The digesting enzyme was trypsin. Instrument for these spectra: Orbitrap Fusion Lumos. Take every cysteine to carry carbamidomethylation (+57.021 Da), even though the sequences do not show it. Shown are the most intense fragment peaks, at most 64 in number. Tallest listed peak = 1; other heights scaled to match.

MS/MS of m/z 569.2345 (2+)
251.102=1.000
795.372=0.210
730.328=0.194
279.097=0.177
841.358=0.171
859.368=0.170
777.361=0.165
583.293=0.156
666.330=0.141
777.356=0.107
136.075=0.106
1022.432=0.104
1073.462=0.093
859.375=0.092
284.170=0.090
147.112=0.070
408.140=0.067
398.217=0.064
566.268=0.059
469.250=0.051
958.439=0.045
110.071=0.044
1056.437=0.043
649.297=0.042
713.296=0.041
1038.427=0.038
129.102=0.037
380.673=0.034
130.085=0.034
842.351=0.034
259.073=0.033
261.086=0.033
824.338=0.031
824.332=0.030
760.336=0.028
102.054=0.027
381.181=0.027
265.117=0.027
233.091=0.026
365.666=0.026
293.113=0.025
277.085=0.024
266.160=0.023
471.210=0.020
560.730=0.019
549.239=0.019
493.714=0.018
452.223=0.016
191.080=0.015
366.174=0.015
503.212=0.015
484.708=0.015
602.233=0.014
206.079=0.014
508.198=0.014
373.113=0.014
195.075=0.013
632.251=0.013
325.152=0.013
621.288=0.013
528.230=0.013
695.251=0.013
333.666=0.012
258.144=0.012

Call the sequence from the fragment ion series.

Precursor neutral mass is 1136.454 Da (m/z 569.2345, charge state 2+).

y ladder from the C-terminus, baseline water + proton = 19.018:
y1 147.112: +128.094 = K
y2 284.170: +137.058 = H
y3 398.217: +114.047 = N
y4 469.250: +71.033 = A
y5 583.293: +114.043 = N
y6 730.328: +147.035 = M(+15.99)
y7 859.375: +129.047 = E
y8 1022.432: +163.057 = Y
Step from the final y ion to the whole peptide (MH+): 115.03 = D

b ladder as read from the N-terminus, with a proton (1.007) as the base:
b2 279.097: +278.090 = a gap that could be D + Y, or F + M, or M + M(+15.99)
b3 408.140: +129.043 = E

DYEM[+15.9949]NANHK, calculated mass 1136.456 Da, is the peptide that was matched.

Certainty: 0.99
Labelled peaks: y(1) = 147.112, y(2) = 284.170, y(3) = 398.217, y(4) = 469.250, y(5) = 583.293, y(6) = 730.328, y(6)²⁺ = 365.666, y(7) = 859.375, y(8) = 1022.432, b(2) = 279.097, b(3) = 408.140, y(1)-H2O = 129.102, y(1)-NH3 = 130.085, y(2)-H2O = 266.160, y(4)-NH3 = 452.223, y(5)-NH3 = 566.268, y(6)-CH4SO = 666.330, y(6)-NH3 = 713.296, y(6)-CH4SO²⁺ = 333.666, y(7)-CH4SO = 795.372, y(7)-H2O = 841.358, y(7)-NH3 = 842.351, y(8)-CH4SO = 958.439, y(8)-NH3²⁺ = 503.212, b(2)-H2O = 261.086, a(2) = 251.102, internal EM[+15.9949]-H2O = 259.073, internal YE-CO = 265.117, internal EM[+15.9949] = 277.085, internal YE = 293.113, immonium E = 102.054, immonium H = 110.071, immonium Y = 136.075